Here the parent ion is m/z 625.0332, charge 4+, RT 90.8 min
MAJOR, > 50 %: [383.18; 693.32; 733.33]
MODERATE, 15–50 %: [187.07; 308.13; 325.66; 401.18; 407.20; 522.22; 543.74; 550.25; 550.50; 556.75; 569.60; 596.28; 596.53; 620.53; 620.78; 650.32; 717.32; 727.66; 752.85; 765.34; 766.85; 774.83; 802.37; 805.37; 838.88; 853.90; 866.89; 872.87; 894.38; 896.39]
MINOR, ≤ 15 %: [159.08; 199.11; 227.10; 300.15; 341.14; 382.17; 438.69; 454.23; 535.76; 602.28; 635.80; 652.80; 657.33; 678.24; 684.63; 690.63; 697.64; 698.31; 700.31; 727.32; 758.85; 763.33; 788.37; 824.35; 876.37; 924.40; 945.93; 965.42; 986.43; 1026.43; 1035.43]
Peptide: DAIPENLPPLTADFAEDKDVC(+58.01)K + a calcium ion in place of two protons (+37.947 Da) (site open)
Est. probability: 90%
Protein match: Albumin (ALB, P02769)
Residues: 319-340
Observed mass: 2496.104 Da
What each peak is:
308.13,y2
407.20,y3
522.22,y4
650.32,y5
325.66,y5++
765.34,y6
383.18,y6++
894.38,y7
965.42,y8
556.75,y9++
700.31,y12++
805.37,y14++
853.90,y15++
569.60,y15+++
733.33,y19+++
550.25,y19++++
596.28,y21++++
187.07,b2
300.15,b3
678.24,b6
876.37,y7-H2O
438.69,y7-H2O++
159.08,a2
620.53,prec-H2O++++
620.78,prec-NH3++++
550.50,y19++++ isotope
596.53,y21++++ isotope

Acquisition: The sample was obtained from Homo sapiens. The sample: strain: adipose-derived mesenchymal stromal cells; material: conditioned medium; treatment: none (resting); extract: proteins retained on 3 kDa filter. The sample was digested using trypsin. The mass spectrometer was Orbitrap Fusion.